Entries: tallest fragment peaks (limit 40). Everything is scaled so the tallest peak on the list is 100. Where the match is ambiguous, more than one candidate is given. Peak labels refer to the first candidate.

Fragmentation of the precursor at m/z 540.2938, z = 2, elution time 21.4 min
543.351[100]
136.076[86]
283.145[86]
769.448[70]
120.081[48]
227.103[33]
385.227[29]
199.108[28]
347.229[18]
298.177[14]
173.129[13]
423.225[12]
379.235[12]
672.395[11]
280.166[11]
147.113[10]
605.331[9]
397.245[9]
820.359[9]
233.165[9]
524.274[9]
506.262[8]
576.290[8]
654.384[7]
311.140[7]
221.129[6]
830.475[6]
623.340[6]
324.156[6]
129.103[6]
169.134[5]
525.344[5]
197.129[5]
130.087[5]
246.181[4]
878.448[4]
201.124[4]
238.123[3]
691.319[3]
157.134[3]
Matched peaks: 147.113 y1, 246.181 y2, 347.229 y3, 543.351 y5, 672.395 y6, 769.448 y7, 385.227 y7++, 311.140 b2, 129.103 y1-H2O, 130.087 y1-NH3, 525.344 y5-H2O, 654.384 y6-H2O, 283.145 a2, 169.134 int(PV-CO), 173.129 int(VT-CO), 197.129 int(PV), 199.108 int(PE-CO), 201.124 int(VT), 227.103 int(PE), 280.166 int(PVT-H2O), 298.177 int(PVT), 324.156 int(PEP), 397.245 int(PVTV), 423.225 int(PEPV), 524.274 int(PEPVT), 623.340 int(PEPVTV), 120.081 immonium F, 136.076 immonium Y
Proposed sequence: YFPEPVTVK, 99%
PTMs: none; Chemical formula: C53H78N10O14; Calculated monoisotopic mass: 1078.5699 Da; Matched intensity: 89%; Cleavages seen: 6 of 8; Specificity: one end was not made by the enzyme; Residues whose order the peaks leave open: Y1-F2, P5-V6

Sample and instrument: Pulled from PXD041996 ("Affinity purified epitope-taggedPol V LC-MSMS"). The analysed material came from Arabidopsis thaliana. Proteins were proteolysed with trypsin. Spectra were acquired by HCD fragmentation; the instrument was Q Exactive.